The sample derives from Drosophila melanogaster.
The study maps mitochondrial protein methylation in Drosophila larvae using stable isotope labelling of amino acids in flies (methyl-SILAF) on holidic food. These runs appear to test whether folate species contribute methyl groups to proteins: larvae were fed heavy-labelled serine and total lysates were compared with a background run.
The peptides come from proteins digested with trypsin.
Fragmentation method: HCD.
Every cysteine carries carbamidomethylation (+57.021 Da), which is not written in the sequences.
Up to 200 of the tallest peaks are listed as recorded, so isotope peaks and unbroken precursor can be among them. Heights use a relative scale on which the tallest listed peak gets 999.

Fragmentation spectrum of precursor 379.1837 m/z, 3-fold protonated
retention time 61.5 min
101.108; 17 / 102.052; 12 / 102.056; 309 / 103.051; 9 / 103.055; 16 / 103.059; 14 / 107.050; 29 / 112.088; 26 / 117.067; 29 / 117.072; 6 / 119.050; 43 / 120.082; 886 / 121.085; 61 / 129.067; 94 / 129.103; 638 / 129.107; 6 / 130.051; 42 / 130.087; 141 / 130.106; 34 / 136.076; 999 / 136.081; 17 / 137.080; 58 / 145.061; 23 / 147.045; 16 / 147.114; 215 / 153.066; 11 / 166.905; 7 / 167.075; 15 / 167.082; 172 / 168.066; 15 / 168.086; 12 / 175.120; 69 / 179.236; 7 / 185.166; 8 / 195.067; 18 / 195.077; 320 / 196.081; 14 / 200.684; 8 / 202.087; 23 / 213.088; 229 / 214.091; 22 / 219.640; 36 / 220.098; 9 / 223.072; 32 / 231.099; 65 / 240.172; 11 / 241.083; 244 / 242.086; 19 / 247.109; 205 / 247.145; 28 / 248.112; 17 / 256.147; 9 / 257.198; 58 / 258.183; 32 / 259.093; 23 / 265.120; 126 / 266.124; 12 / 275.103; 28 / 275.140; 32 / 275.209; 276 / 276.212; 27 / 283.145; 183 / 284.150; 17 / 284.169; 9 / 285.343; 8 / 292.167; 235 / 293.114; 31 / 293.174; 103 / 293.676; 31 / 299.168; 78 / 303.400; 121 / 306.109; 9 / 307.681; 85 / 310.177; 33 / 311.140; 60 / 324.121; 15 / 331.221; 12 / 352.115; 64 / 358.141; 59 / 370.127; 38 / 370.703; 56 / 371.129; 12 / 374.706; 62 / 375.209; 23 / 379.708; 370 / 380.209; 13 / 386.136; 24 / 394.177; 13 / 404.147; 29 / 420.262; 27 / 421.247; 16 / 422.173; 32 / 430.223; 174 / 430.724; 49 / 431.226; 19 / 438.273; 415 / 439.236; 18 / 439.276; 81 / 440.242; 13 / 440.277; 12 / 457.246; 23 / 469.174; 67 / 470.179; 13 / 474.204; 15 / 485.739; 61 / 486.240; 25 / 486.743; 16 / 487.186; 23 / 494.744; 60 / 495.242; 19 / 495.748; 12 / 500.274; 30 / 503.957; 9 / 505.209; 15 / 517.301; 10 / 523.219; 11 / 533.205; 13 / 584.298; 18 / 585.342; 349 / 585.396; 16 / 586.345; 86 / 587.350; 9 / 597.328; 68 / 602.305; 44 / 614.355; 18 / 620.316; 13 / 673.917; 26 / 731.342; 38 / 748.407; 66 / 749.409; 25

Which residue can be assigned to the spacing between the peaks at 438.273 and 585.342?
The gap equals 147.069 and corresponds to phenylalanine (F), which has a residue mass of 147.068.

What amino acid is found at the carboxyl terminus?
Lysine, i.e. K.

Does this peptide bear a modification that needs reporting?
Negative.

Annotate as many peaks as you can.
101.108 Imm-K, 102.056 a_1, 103.059 a_1 isotope, 120.082 Imm-F, 121.085 Imm-F isotope, 129.103 y_1-H2O, 130.087 y_1-NH3, 136.076 Imm-Y, 137.080 Imm-Y isotope, 147.114 y_1, 219.640 y_3²⁺, 231.099 a_2, 241.083 b_2-H2O, 242.086 b_2-H2O isotope, 257.198 y_2-H2O, 258.183 y_2-NH3, 259.093 b_2, 265.120 internal EY-CO, 266.124 internal EY-CO isotope, 275.103 internal EY-H2O, 275.209 y_2, 276.212 y_2 isotope, 283.145 internal YF-CO, 284.150 internal YF-CO isotope, 292.167 internal YK, 293.114 internal EY, 293.174 y_4²⁺, 293.676 y_4²⁺ isotope, 311.140 internal YF, 370.127 b_3-H2O, 371.129 b_3-H2O isotope, 374.706 y_5²⁺, 375.209 y_5²⁺ isotope, 420.262 y_3-H2O, 421.247 y_3-NH3, 430.223 y_6-H2O²⁺, 430.724 y_6-H2O²⁺ isotope, 431.226 y_6-H2O²⁺ 2nd isotope, 438.273 y_3, 439.236 internal FYK, 439.276 y_3 isotope, 440.277 y_3 2nd isotope, 474.204 internal YFY, 494.744 y_7-H2O²⁺, 495.242 y_7-H2O²⁺ isotope, 495.748 y_7-H2O²⁺ 2nd isotope, 585.342 y_4, 586.345 y_4 isotope, 587.350 y_4 2nd isotope, 748.407 y_5, 749.409 y_5 isotope

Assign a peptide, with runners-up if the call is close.
EEEYFYKK [very strong]